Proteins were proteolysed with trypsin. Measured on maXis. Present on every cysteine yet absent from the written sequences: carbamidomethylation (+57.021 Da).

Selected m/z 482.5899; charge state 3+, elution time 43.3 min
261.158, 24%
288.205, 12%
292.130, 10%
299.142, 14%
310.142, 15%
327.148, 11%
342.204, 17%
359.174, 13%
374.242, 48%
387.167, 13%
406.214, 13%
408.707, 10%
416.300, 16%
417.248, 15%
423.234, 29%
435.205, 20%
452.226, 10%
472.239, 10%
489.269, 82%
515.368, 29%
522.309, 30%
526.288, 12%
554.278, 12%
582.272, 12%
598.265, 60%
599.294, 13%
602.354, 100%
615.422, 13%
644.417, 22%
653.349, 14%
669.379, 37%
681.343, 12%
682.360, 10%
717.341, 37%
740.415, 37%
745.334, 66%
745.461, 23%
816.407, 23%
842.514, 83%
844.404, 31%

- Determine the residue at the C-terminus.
  K, lysine.

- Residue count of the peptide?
  Its length is 11 residues.

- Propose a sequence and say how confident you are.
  {"YYRDFVLDLNK": "99%"}

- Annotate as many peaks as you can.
  * 261.158 = y2
* 374.242 = y3
* 489.269 = y4
* 602.354 = y5
* 598.265 = b4
* 745.334 = b5
* 844.404 = b6
* 472.239 = y4-17
* 299.142 = a2
* 717.341 = a5
* 816.407 = a6
* 342.204 = internal LDL
* 582.272 = internal YRDF

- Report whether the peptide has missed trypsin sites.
  1 found, after R3.